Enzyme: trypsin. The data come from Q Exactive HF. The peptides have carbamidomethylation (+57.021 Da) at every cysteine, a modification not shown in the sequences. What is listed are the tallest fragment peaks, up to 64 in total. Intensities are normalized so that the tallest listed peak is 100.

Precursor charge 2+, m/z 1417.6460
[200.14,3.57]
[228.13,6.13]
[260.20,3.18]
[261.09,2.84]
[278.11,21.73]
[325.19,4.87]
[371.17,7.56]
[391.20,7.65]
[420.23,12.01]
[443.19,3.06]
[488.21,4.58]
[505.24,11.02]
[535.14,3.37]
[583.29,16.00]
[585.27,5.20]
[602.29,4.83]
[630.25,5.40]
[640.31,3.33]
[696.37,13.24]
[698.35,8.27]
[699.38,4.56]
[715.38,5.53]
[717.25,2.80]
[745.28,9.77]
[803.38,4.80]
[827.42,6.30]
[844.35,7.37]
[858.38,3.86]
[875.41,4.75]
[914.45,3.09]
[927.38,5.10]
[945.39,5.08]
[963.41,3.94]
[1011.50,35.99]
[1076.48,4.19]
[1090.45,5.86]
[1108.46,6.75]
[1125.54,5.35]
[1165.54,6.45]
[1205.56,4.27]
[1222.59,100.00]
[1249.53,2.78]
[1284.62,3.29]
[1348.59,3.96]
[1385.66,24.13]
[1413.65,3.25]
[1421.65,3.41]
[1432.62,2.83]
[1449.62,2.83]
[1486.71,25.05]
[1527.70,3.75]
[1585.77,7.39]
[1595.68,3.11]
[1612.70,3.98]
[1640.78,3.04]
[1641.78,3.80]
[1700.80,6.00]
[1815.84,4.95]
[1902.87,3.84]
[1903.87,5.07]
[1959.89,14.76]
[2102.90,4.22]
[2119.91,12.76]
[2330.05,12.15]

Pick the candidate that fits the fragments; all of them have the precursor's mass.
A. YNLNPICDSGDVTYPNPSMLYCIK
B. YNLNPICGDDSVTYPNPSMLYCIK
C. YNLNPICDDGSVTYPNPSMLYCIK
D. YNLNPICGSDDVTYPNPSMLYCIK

D, namely YNLNPICGSDDVTYPNPSMLYCIK. Matched b and y fragment ions: 27 for A, 27 for B, 26 for C and 29 for D.

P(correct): 99%
Peak identities:
260.20,y2
420.23,y3
583.29,y4
696.37,y5
827.42,y6
914.45,y7
1011.50,y8
1125.54,y9
1222.59,y10
1385.66,y11
1486.71,y12
1585.77,y13
1700.80,y14
1815.84,y15
1902.87,y16
1959.89,y17
2119.91,y18
2330.05,y20
1165.54,y20++
278.11,b2
391.20,b3
505.24,b4
602.29,b5
715.38,b6
875.41,b7
1249.53,b11
1348.59,b12
1449.62,b13
1612.70,b14
1205.56,y10-NH3
2102.90,y18-NH3
261.09,b2-NH3
585.27,b5-NH3
698.35,b6-NH3
858.38,b7-NH3
1432.62,b13-NH3
1595.68,b14-NH3
200.14,NL-CO internal
228.13,NL internal
325.19,LNP internal
371.17,PIC internal
630.25,PICGSD internal
640.31,PNPSML internal
1903.87,y16 13C